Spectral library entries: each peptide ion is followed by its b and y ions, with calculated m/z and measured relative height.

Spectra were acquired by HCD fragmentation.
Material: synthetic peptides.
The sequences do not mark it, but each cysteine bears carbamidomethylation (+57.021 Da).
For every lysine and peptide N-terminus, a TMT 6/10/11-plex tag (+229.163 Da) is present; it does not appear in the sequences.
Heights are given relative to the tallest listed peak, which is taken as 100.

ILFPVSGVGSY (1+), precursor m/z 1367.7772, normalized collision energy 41
182.081;3.0 y1+
269.113;1.0 y2+
343.254;100.0 b1+
456.338;71.0 b2+
603.407;26.0 b3+
700.460;2.0 b4+
799.528;1.0 b5+

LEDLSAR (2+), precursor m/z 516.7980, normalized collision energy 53
175.119;100.0 y1+
246.156;13.0 y2+
333.188;10.0 y3+
343.254;29.0 b1+
446.272;43.0 y4+
472.297;32.0 b2+
561.299;6.0 y5+
587.324;100.0 b3+
690.342;2.0 y6+
700.408;4.0 b4+

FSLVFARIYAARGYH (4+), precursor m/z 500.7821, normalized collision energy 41
156.077;100.0 y1+
319.140;4.0 y2+
376.162;6.0 y3+
377.239;28.0 b1+
393.212;2.0 y10+++
419.204;2.0 y7++
442.235;3.0 y11+++
464.271;88.0 b2+
475.258;3.0 y12+++
525.819;9.0 b7++
532.263;2.0 y4+
542.322;17.0 b12+++
561.330;13.0 b13+++
577.355;59.0 b3+
582.361;5.0 b8++
589.315;9.0 y10++
603.300;5.0 y5+
615.684;5.0 b14+++
662.849;32.0 y11++
676.423;17.0 b4+
699.411;8.0 b10++
712.383;19.0 y12++
734.929;6.0 b11++
768.925;4.0 y13++
812.441;13.0 y14++
823.492;3.0 b5+
837.400;13.0 y7+
950.484;7.0 y8+

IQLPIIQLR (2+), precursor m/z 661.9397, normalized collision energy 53
175.119;48.0 y1+
288.203;8.0 y2+
343.254;58.0 b1+
416.262;5.0 y3+
471.313;100.0 b2+
529.346;5.0 y4+
584.397;66.0 b3+
642.430;2.0 y5+
681.450;9.0 b4+
739.482;9.0 y6+
794.534;7.0 b5+
852.567;1.0 y7+
980.625;1.0 y8+

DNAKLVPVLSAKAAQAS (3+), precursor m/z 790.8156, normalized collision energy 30
345.197;2.0 b1+
444.271;6.0 b4++
500.813;30.0 b5++
550.347;100.0 b6++
598.874;3.0 b7++
636.380;4.0 y11++
648.408;14.0 b8++
704.950;9.0 b9++
748.466;3.0 b10++
783.985;1.0 b11++
804.478;3.0 y6+
875.515;3.0 y7+
887.535;1.0 b4+
921.085;1.0 y14++
962.547;8.0 y8+
1000.619;3.0 b5+
1013.625;2.0 y16++
1033.651;2.0 b14++
1075.631;5.0 y9+
1099.688;8.0 b6+
1174.699;1.0 y10+
1271.752;21.0 y11+
1370.820;1.0 y12+

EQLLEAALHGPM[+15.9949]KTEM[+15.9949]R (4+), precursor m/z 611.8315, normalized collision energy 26
449.895;25.0 y9+++
534.948;25.0 y12+++
600.355;50.0 b3+
605.810;100.0 y8++
617.853;50.0 b9++
646.364;25.0 b10++
674.339;100.0 y9++
842.482;25.0 b5+

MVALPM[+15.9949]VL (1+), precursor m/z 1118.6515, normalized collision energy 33
361.211;18.0 b1+
378.206;1.0 y3+
460.279;30.0 b2+
475.258;12.0 y4+
531.316;99.0 b3+
588.343;2.0 y5+
644.400;100.0 b4+
741.453;3.0 b5+
888.488;4.0 b6+
987.557;3.0 b7+

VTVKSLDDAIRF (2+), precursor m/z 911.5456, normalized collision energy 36
322.187;8.0 y2+
329.239;35.0 b1+
430.286;16.0 b2+
435.271;4.0 y3+
506.309;100.0 y4+
529.355;10.0 b3+
543.868;2.0 b6++
601.381;17.0 b7++
621.336;76.0 y5+
647.372;5.0 y9++
658.895;32.0 b8++
694.414;21.0 b9++
696.906;4.0 y10++
736.362;5.0 y6+
747.430;14.0 y11++
750.956;13.0 b10++
829.006;23.0 b11++
849.446;4.0 y7+
886.613;12.0 b4+
936.479;10.0 y8+
973.645;4.0 b5+
1086.729;3.0 b6+
1201.756;29.0 b7+
1293.736;7.0 y9+
1316.783;29.0 b8+
1387.820;3.0 b9+
1392.805;5.0 y10+
1493.853;15.0 y11+

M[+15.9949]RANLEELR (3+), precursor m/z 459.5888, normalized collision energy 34
175.119;34.0 y1+
267.157;3.0 b2++
288.203;100.0 y2+
330.190;2.0 y5++
359.697;1.0 b4++
416.239;1.0 b5++
417.246;13.0 y3+
480.760;3.0 b6++
500.780;6.0 y8++
545.282;11.0 b7++
546.288;8.0 y4+
601.824;1.0 b8++
659.372;2.0 y5+
773.415;1.0 y6+
844.452;1.0 y7+

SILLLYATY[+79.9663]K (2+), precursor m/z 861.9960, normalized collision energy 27
317.202;27.0 b1+
376.276;94.0 y1+
430.286;36.0 b2+
543.370;50.0 b3+
619.305;24.0 y2+
656.454;91.0 b4+
720.353;43.0 y3+
769.539;93.0 b5+
791.390;86.0 y4+
932.602;49.0 b6+
954.453;100.0 y5+
1003.639;27.0 b7+
1067.538;58.0 y6+
1180.622;34.0 y7+
1293.706;22.0 y8+

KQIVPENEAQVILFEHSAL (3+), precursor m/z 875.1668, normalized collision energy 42
132.102;2.0 y1+
294.218;16.0 b1++
358.247;94.0 b2++
414.789;86.0 b3++
427.230;13.0 y4+
464.323;100.0 b4++
512.850;3.0 b5++
556.273;2.0 y5+
577.371;31.0 b6++
587.428;26.0 b1+
634.392;37.0 b7++
698.914;63.0 b8++
715.487;34.0 b2+
734.432;53.0 b9++
798.461;50.0 b10++
816.425;1.0 y7+
828.571;35.0 b3+
847.996;11.0 b11++
904.538;1.0 b12++
927.639;48.0 b4+
1153.734;3.0 b6+
1267.777;2.0 b7+
1396.820;2.0 b8+
1467.857;2.0 b9+